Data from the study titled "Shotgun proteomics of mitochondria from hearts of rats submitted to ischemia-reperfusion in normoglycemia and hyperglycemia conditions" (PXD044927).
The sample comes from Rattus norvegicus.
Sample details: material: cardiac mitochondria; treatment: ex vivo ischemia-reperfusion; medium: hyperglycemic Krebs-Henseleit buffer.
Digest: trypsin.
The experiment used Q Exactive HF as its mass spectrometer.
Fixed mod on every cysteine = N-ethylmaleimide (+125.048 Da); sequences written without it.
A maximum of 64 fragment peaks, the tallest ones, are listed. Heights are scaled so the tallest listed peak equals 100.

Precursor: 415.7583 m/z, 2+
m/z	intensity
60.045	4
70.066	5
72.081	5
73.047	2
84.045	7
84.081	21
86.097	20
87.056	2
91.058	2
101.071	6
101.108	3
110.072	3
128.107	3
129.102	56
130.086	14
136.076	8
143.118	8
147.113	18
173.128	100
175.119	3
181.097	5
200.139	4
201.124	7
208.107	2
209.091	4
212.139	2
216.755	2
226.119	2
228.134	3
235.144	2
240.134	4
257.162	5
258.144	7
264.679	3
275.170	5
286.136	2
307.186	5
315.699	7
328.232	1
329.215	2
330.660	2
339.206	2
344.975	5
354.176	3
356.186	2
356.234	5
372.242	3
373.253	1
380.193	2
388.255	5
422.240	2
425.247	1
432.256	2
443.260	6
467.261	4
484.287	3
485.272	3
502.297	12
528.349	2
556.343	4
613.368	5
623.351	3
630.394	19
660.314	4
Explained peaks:
* 60.045 = a1
* 84.045 = Q-NH3 immonium
* 84.081 = K-NH3 immonium
* 86.097 = L/I immonium
* 87.056 = N immonium
* 101.071 = Q immonium
* 101.108 = K immonium
* 129.102 = y1-H2O
* 130.086 = y1-NH3
* 147.113 = y1
* 173.128 = a2
* 200.139 = int NI-CO
* 201.124 = b2
* 228.134 = int NI
* 257.162 = y2-H2O
* 258.144 = y2-NH3
* 275.170 = y2
* 307.186 = y5-NH3++
* 315.699 = y5++
* 329.215 = b3
* 372.242 = y6++
* 388.255 = y3
* 425.247 = b4-H2O
* 443.260 = b4
* 484.287 = y4-H2O
* 485.272 = y4-NH3
* 502.297 = y4
* 528.349 = a5
* 556.343 = b5
* 613.368 = y5-NH3
* 630.394 = y5
Candidate: SIKNIQK
Est. probability: 99%
Alternative assignments: -
Modified residues: none
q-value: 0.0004
Observed mass: 829.502 Da
Residues whose order the peaks leave open: none